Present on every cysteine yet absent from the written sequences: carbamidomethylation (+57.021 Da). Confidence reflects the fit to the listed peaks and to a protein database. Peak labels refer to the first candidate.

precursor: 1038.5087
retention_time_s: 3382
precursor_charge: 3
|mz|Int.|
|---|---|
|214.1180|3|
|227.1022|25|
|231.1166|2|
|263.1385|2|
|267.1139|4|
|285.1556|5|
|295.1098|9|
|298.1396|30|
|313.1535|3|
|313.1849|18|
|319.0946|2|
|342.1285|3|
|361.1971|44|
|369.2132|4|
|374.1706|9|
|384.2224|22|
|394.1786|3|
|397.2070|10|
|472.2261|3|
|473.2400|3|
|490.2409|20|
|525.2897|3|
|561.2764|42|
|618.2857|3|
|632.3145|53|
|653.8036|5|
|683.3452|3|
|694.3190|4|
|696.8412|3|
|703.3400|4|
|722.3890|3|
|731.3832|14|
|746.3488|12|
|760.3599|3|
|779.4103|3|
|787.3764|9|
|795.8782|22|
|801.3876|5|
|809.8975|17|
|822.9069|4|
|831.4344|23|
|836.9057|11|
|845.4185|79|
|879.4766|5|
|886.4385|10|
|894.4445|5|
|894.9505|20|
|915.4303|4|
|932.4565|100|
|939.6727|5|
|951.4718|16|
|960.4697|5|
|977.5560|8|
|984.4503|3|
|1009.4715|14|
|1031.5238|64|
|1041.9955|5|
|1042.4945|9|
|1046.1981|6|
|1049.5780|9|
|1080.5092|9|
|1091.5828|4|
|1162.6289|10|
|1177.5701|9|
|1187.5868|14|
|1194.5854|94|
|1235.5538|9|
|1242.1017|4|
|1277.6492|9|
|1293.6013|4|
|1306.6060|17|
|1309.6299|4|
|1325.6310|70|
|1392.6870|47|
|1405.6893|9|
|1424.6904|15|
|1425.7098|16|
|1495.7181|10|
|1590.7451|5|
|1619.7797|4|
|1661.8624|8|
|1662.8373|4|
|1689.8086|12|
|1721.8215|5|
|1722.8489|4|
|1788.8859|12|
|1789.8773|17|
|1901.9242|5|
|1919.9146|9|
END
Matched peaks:
mz,ion
361.1971,y2
490.2409,y3
561.2764,y4
632.3145,y5
731.3832,y6
845.4185,y7
932.4565,y8
1031.5238,y9
1194.5854,y10
1325.6310,y11
1424.6904,y12
1495.7181,y13
1721.8215,y15
313.1849,b3
384.2224,b4
977.5560,b9
1091.5828,b10
1162.6289,b11
1277.6492,b12
1392.6870,b13
696.8412,b13++
809.8975,b15++
1689.8086,b16
1788.8859,b17
894.9505,b17++
1919.9146,b18
960.4697,b18++
1041.9955,b19++
472.2261,y3-H2O
915.4303,y8-NH3
1177.5701,y10-NH3
801.3876,b15-NH3++
836.9057,b16-NH3++
886.4385,b17-NH3++
1901.9242,b18-H2O
951.4718,b18-H2O++
214.1180,internal VN
227.1022,internal PE
231.1166,internal VM
263.1385,internal YV
267.1139,internal MY-CO
285.1556,internal VNA
295.1098,internal MY
298.1396,internal PEA
342.1285,internal DPE
394.1786,internal VMY
397.2070,internal PEAV
1042.4945,b19++ isotope
1789.8773,b17 isotope
First choice: VVNAPIFHVNADDPEAVMYVSNVAAEWR
Certainty: 99%
Calculated monoisotopic mass: 3112.5077 Da
Precursor mass error: -1.1 ppm
Share of listed intensity explained: 78%
Measured neutral mass: 3112.504 Da

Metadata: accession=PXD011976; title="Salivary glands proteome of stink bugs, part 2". The biological source of the sample is Nezara viridula. The digestion used trypsin. Spectra were acquired on Q Exactive Plus.